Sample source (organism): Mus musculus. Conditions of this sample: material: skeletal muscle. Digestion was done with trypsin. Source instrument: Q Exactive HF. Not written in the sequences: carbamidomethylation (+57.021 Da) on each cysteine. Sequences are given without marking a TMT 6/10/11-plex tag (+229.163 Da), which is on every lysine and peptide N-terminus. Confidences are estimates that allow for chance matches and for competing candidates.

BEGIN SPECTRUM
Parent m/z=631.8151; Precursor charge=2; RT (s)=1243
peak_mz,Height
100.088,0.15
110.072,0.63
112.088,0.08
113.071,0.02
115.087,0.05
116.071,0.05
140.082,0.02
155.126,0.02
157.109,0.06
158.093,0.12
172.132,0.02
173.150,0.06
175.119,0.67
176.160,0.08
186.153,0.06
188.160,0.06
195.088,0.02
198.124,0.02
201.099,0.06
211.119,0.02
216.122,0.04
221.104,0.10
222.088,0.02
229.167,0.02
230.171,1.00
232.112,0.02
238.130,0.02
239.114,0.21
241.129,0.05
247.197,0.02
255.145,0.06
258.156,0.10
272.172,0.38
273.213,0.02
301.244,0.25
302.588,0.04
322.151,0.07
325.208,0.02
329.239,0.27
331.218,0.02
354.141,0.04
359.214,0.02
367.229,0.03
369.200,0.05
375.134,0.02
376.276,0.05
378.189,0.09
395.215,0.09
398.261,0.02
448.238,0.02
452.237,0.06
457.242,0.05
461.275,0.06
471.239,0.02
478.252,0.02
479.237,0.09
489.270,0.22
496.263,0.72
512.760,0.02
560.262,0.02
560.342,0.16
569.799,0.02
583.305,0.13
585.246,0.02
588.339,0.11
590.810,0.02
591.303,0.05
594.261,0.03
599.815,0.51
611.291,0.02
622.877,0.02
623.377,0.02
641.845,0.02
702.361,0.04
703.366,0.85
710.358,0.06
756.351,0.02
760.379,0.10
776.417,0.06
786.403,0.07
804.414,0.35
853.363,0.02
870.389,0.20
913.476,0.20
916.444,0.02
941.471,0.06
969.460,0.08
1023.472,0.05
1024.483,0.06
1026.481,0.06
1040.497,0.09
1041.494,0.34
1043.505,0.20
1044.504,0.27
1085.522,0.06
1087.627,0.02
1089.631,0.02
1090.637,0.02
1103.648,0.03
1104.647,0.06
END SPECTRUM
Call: VCVDTHM[Oxidation]R [0.99]
Molecular formula: C48[13C]4H88N15[15N]O16S2
Backbone bonds with an ion: 7 of 7
Neutral mass: 1261.616 Da
Peak annotations: intact tag at 230.171, b4 at 703.366, y4-CH4SO at 496.263, y1 at 175.119, immonium H at 110.072, precursor-CH4SO 2+ at 599.815, b5 at 804.414, b1 at 329.239, a1 at 301.244, b2 at 489.270, a6 at 913.476, y7-CH4SO at 870.389, a3 at 560.342, y1-NH3 at 158.093, b3 at 588.339, y2-CH4SO at 258.156, y3-CH4SO at 395.215, immonium R-NH3 at 112.088, y2 at 322.151, b5-H2O at 786.403, y1-H2O at 157.109, b6 at 941.471, y6-CH4SO at 710.358, a5 at 776.417, a2 at 461.275, int DTH at 354.141, y5-CH4SO at 611.291, y4 at 560.262, int CVD at 375.134, y6-H2O at 756.351, b6 2+ at 471.239